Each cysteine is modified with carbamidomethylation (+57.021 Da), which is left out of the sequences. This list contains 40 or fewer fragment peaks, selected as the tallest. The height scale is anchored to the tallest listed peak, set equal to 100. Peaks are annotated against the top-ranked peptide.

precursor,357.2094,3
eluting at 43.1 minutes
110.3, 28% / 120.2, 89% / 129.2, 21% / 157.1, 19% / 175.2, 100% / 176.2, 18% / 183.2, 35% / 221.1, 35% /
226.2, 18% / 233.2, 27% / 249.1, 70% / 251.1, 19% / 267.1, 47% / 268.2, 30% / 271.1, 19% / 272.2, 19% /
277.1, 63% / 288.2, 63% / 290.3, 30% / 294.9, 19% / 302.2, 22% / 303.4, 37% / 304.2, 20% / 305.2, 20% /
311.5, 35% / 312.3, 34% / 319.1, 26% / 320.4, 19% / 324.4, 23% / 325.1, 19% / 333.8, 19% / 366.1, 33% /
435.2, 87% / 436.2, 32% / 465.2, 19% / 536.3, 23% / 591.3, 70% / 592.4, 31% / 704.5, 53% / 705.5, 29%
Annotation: y1 +R at 175.2 | y2 +I at 288.2 | y3 +F at 435.2 | y5 +GV at 591.3 | y6 +L at 704.5 | y8^3 +EH at 324.4 | b3 +VEH at 366.1 | b5 +LG at 536.3 | y1-H2O at 157.1 | y2-NH3 at 271.1 | Imm-F at 120.2 | y3 iso1 at 436.2 | y5 iso1 at 592.4 | y6 iso1 at 705.5
Sequences that fit:
  VEHLGVFIR (confidence 99%)
Modified residues: none | Elemental formula: C50H80N14O12 | Theoretical neutral mass: 1068.6080 Da | Precursor error: -1.5 ppm | Matched intensity: 47% | Backbone bonds with an ion: 7 of 8 | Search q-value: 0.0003 | Stretches of unproven order: E2-H3

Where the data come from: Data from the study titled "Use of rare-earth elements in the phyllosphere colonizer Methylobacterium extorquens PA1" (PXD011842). The sample originates from Methylorubrum extorquens PA1. Conditions of this sample: strain: PA1; material: bacterial cells. Enzyme used for proteolysis: trypsin. Instrument used: Orbitrap Fusion. Fragmentation used: HCD. Low-resolution MS/MS; allow 0.5 m/z on fragment masses.